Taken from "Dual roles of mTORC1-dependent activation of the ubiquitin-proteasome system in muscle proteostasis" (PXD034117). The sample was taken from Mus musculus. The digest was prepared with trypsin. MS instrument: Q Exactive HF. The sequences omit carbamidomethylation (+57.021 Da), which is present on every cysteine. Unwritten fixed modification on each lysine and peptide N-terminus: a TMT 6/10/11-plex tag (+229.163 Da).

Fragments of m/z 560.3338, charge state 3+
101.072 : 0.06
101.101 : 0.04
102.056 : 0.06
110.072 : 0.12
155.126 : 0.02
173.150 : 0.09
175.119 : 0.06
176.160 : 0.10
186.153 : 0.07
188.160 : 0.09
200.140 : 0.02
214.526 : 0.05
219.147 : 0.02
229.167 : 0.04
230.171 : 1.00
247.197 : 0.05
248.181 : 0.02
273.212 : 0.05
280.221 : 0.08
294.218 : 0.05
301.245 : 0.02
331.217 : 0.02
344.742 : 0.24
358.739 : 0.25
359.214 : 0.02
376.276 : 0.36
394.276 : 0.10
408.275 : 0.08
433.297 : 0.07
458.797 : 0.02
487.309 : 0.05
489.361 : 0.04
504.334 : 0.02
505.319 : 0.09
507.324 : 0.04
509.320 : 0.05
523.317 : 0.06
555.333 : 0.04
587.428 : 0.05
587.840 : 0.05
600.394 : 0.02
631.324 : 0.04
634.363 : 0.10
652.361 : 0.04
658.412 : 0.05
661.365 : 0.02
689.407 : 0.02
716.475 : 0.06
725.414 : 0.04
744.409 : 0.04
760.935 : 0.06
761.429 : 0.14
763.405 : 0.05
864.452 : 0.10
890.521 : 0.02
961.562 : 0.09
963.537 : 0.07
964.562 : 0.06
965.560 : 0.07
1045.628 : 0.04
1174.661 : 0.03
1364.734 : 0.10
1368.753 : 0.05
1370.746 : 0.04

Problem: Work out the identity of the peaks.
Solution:
- immonium E, 102.06
- intact tag, 230.17
- b(1)²⁺, 294.22
- b(2)²⁺, 358.74
- y(1), 376.28
- b(3)²⁺, 408.28
- b(4)²⁺, 458.80
- y(2)-H2O, 487.31
- y(2), 505.32
- b(5)²⁺, 523.32
- b(1), 587.43
- b(6)²⁺, 587.84
- y(3), 634.36
- b(7)²⁺, 652.36
- b(2), 716.48
- y(4), 763.41
- y(5), 864.45
- b(5), 1045.63

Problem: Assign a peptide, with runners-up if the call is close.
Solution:
1. KEVTEEEK, probability 99%

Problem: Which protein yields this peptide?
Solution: Histone deacetylase 1 (Hdac1, O09106), residues 457 to 464.

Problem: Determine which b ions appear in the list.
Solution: b1, b2, b3, b4, b5, b6 and b7.

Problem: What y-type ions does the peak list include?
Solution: y1, y2, y3, y4 and y5.